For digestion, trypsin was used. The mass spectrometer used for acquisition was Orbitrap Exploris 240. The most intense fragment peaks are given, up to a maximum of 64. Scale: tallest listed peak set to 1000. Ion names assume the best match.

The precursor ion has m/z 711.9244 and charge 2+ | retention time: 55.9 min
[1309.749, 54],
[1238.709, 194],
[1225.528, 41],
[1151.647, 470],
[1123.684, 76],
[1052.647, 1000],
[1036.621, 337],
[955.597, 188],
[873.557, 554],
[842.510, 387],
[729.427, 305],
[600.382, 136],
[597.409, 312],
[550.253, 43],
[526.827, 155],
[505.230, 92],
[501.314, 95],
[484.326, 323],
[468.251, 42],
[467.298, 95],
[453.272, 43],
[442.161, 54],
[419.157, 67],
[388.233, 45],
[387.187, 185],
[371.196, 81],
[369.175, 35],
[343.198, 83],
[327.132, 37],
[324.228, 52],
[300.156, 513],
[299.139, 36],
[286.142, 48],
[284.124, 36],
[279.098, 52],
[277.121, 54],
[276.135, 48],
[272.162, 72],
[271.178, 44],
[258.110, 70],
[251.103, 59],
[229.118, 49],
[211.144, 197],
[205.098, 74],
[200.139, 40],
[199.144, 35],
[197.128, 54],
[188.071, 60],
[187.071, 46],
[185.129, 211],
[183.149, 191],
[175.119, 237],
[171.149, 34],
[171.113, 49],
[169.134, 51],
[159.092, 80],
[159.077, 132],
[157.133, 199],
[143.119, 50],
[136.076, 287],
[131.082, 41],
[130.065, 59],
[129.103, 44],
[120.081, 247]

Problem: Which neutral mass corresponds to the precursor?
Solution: 1421.834 Da, found by subtracting 1.00728 from the m/z and multiplying the difference by 2.

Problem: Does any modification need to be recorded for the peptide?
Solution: No.

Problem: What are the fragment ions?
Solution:
157.133 a2
159.077 internal AD-CO
175.119 y1
183.149 internal PL-CO
185.129 b2
187.071 internal AD
211.144 internal PL
229.118 internal EV
258.110 internal ADA
272.162 a3
284.124 internal DAP
300.156 b3
324.228 internal PLL
343.198 a4
371.196 b4
388.233 y3
453.272 internal PLLE
468.251 b5
501.314 y4
526.827 y9++
600.382 y5
729.427 y6
842.510 y7
955.597 y8
1052.647 y9
1123.684 y10
1238.709 y11
1309.749 y12

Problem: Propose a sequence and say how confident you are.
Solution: {"LADAPLLEVLNVR": 0.99}

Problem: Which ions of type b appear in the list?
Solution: b2, b3, b4 and b5.

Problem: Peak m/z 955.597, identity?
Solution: Ion y8 is the peak at m/z 955.597: the last 8 residues (LLEVLNVR), charge 1+.